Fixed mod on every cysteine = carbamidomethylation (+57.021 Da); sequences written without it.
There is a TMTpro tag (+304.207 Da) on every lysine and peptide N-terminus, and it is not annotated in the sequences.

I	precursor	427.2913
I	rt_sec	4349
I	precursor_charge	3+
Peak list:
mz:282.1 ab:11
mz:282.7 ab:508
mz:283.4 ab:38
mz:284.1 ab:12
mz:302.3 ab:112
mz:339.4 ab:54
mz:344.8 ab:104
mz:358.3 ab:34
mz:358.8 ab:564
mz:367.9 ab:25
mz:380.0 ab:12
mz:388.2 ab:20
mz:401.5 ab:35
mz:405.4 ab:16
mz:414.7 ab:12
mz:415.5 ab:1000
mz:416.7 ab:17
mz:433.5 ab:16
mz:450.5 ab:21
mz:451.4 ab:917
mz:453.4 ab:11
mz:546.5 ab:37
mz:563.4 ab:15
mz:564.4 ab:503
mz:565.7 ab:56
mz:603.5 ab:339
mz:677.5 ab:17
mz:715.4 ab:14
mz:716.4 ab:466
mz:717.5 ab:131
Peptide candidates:
1. LGAGLIK 0.60
2. ALGGLLK 0.35
Another sequence also explains some of the peaks.
Labelled peaks under the best match:
* 415.5 = b6 2+
* 451.4 = y1
* 358.8 = b5 2+
* 282.7 = y2 2+
* 564.4 = y2
* 716.4 = b5
* 603.5 = b4
* 717.5 = b5 iso1
* 302.3 = b4 2+
* 339.4 = y3 2+
* 367.9 = y4 2+

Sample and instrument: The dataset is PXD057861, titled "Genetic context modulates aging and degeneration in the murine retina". The biological source of the sample is Mus musculus. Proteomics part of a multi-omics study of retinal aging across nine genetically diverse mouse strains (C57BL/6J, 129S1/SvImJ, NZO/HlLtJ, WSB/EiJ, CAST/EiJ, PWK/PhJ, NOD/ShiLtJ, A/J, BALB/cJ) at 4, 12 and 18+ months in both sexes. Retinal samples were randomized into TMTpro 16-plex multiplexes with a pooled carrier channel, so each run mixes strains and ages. Conditions of this sample: material: retina; mixed conditions: nine mouse strains at 4, 12 and 18 months, both sexes, plus pooled carrier channel. The protease here was trypsin. Mass spectrometer Orbitrap Eclipse, fragmentation CID. Expect fragment mass errors of up to 0.5 m/z.